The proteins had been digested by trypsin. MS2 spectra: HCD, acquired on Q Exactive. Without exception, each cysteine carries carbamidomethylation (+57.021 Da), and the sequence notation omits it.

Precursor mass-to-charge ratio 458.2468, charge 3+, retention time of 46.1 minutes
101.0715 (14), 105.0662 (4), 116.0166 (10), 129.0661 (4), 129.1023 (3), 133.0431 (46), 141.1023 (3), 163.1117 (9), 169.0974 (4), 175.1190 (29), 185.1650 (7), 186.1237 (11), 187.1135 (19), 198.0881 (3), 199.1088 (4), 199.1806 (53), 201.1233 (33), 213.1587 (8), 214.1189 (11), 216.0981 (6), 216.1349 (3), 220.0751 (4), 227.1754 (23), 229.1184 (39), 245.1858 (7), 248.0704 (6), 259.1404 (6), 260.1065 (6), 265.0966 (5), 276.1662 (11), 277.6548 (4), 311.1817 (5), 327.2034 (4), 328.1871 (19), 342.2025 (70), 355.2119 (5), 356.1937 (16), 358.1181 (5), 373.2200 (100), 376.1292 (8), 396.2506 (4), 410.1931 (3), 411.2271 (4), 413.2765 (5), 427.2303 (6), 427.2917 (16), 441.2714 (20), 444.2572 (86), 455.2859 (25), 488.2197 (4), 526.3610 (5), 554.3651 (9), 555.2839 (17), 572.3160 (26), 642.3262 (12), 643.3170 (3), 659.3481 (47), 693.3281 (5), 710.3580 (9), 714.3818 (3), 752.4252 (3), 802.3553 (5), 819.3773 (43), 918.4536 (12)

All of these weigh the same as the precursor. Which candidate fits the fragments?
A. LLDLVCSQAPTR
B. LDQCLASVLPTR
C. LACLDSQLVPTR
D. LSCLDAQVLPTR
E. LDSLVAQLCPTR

It's A: LLDLVCSQAPTR.

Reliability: 99%
What each peak is: 101.0715: imm(Q), 133.0431: imm(C(cam)), 141.1023: internal-AP-CO, 169.0974: internal-AP, 175.1190: y1, 185.1650: internal-LV-CO, 187.1135: y3++, 198.0881: internal-SQ-H2O, 199.1088: internal-PT, 199.1806: a2, 201.1233: internal-LD-CO, 213.1587: internal-LV, 214.1189: y4-NH3++, 216.0981: internal-SQ, 220.0751: internal-CS-CO, 227.1754: b2, 229.1184: internal-LD, 248.0704: internal-CS, 259.1404: y2-NH3, 260.1065: internal-VC, 276.1662: y2, 277.6548: y5-H2O++, 328.1871: internal-DLV, 342.2025: b3, 355.2119: y3-H2O, 356.1937: y3-NH3, 358.1181: internal-CSQ-H2O, 373.2200: y3, 376.1292: internal-CSQ, 410.1931: y7++, 427.2303: y4-NH3, 427.2917: a4, 441.2714: internal-LDLV, 444.2572: y4, 455.2859: b4, 488.2197: internal-DLVC, 555.2839: y5-NH3, 572.3160: y5, 642.3262: y6-NH3, 659.3481: y6, 714.3818: b6, 802.3553: y7-NH3, 819.3773: y7, 918.4536: y8